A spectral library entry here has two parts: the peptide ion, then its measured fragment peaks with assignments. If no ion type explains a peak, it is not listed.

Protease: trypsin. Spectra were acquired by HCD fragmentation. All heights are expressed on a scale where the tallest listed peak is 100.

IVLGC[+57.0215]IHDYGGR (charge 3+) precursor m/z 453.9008
'175.119','18'(y1) '185.165','100'(a2) '213.161','30'(b2) '218.060','18'(int(GC[+57.0215]))
'253.094','9'(int(HD)) '289.163','10'(y3) '331.145','33'(int(LGC[+57.0215])) '352.661','31'(y6++)
'409.205','17'(y7++) '452.225','37'(y4) '489.218','15'(y8++) '517.729','57'(y9++)
'567.256','41'(y5) '574.272','55'(y10++) '623.808','8'(y11++) '704.313','75'(y6)
'817.395','25'(y7) '1034.450','20'(y9)
Confidence: high, 99%